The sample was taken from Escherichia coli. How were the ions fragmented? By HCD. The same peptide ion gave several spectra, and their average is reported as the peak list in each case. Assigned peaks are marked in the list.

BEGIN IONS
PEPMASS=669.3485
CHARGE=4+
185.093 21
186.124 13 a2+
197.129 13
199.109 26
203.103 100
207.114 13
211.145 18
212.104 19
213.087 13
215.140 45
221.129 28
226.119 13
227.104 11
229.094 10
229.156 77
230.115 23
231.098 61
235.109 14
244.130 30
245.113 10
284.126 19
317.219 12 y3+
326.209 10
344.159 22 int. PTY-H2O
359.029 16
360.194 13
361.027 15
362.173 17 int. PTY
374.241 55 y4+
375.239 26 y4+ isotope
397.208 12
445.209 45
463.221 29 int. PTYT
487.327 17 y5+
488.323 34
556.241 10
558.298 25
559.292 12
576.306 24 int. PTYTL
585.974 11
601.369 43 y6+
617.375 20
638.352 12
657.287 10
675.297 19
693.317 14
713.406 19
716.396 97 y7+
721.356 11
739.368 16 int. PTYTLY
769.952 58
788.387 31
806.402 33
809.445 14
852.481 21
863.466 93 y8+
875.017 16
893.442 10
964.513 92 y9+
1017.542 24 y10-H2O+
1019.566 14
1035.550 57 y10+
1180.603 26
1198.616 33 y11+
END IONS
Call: NVTSIRTEPTYTLYATFDNIGGLK
P(correct): 90%
Also possible: none
Modified residues: none
Calculated monoisotopic mass: 2673.3650 Da
Backbone bonds with an ion: 9 of 23
Protein: Intermembrane phospholipid transport system binding protein MlaD (mlaD, P64604)
Order not shown by the fragments: N1-L13, G22-K24